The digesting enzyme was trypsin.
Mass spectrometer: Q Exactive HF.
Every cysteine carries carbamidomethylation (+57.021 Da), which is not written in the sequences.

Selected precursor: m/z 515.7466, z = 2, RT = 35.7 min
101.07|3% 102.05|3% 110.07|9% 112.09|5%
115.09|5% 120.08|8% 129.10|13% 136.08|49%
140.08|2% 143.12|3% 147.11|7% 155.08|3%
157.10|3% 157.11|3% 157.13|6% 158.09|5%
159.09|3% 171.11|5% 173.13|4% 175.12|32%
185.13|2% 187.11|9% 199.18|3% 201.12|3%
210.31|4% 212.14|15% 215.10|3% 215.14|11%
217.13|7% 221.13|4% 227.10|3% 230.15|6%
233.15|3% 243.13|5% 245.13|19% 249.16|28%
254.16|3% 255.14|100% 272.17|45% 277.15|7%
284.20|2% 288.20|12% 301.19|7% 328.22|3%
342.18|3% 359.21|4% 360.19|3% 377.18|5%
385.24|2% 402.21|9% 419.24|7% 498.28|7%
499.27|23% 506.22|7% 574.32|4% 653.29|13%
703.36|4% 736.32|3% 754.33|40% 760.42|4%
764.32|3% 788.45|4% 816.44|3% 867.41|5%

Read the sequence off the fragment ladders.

The 2+ precursor ion, m/z 515.7466, has neutral mass 1029.479 Da.

From the C-terminus, the y series, with water plus one proton (19.018) as its origin:
y1 175.12: +156.10 = R
y3 377.18: +202.06 = a gap (could be A + M, or D + S, in either order)
y4 506.22: +129.04 = E
y5 653.29: +147.07 = F
y6 754.33: +101.04 = T
y7 867.41: +113.08 = L/I
MH+ - last y ion: 163.08 = Y

What the steps support is YLTFE[gap 202.06]R; they leave the rest open. L = Leu or Ile.

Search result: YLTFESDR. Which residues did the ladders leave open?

202.06 = SD (calculated 202.059)
The whole peptide comes to 1029.477 Da, against 1029.479 measured.

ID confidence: 0.99
Annotation:
m/z 102.05: imm(E)
m/z 112.09: imm(R-NH3)
m/z 120.08: imm(F)
m/z 136.08: imm(Y)
m/z 157.11: y1-H2O+
m/z 158.09: y1-NH3+
m/z 175.12: y1+
m/z 249.16: a2+
m/z 277.15: b2+
m/z 360.19: b3-H2O+
m/z 377.18: y3+
m/z 506.22: y4+
m/z 653.29: y5+
m/z 736.32: y6-H2O+
m/z 754.33: y6+
m/z 867.41: y7+